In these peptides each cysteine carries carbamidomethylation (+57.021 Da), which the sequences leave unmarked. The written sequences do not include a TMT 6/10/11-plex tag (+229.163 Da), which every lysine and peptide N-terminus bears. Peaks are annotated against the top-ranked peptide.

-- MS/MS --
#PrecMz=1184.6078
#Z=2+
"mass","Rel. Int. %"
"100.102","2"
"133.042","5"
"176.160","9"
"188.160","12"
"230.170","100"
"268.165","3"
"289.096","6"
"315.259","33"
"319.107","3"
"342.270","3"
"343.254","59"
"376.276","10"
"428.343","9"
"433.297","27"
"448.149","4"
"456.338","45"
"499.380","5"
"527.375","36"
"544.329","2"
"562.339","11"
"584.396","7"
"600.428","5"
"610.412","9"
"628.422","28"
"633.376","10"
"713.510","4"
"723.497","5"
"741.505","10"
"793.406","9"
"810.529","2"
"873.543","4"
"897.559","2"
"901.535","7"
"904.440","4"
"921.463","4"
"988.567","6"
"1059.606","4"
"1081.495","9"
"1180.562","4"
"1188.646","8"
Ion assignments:
133.04 → Imm-C(cam)
230.17 → cleaved tag
289.10 → internal CQ
315.26 → a1
319.11 → internal CSA
343.25 → b1
376.28 → y1
428.34 → a2
433.30 → y2
448.15 → internal CSAE
456.34 → b2
499.38 → a3
527.38 → b3
544.33 → y3-H2O
562.34 → y3
600.43 → a4
610.41 → b4-H2O
628.42 → b4
633.38 → y4
713.51 → a5
723.50 → b5-H2O
741.51 → b5
793.41 → y5
873.54 → a6
901.54 → b6
904.44 → y6-NH3
921.46 → y6
988.57 → b7
1059.61 → b8
1081.50 → y7
1180.56 → y8
1188.65 → b9
Proposed peptide: LLATLCSAEVCQCAEGK
How sure: 99%
Formula: C93[13C]8H172N24[15N]2O32S3 | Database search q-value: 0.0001 | Observed mass: 2367.201 Da | Order not fixed by the main ion series: none

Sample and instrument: The biological material was derived from Homo sapiens. The sample: material: secretome (cell culture supernatant). Protease used: trypsin. Note that the instrument was Q Exactive.